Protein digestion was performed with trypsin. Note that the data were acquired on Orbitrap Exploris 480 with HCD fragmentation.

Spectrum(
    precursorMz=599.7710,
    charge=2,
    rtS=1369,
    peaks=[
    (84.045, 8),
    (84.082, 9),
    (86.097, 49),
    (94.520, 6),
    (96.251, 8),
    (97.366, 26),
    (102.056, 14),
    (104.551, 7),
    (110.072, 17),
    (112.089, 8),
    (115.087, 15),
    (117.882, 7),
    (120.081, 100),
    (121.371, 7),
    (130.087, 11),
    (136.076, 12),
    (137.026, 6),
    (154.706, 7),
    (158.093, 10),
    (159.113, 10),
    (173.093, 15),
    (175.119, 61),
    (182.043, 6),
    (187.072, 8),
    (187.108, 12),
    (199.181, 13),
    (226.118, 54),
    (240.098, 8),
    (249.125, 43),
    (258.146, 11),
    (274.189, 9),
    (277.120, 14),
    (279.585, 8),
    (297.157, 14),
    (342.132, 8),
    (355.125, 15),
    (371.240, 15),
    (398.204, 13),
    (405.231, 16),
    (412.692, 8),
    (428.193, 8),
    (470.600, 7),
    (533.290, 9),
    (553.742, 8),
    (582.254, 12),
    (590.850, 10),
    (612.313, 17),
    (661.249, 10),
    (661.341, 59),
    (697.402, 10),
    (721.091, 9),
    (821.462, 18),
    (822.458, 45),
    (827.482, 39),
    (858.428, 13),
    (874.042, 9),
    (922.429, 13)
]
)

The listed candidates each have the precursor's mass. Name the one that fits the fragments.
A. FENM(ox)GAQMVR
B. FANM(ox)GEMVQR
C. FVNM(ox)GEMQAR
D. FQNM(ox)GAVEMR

Pick A, FENM(ox)GAQMVR. Matched b and y ions by option: 6 for A, 2 for B, 1 for C and 1 for D.

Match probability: 99%
Peak assignments:
| m/z | ion |
|---|---|
| 120.081 | F immonium |
| 175.119 | y1 |
| 249.125 | a2 |
| 405.231 | y3 |
| 277.120 | b2 |
| 102.056 | E immonium |
| 858.428 | y8-CH4SO |
| 922.429 | y8 |
| 158.093 | y1-NH3 |
| 533.290 | y4 |
| 274.189 | y2 |
| 112.089 | R-NH3 immonium |
| 84.045 | E-H2O immonium |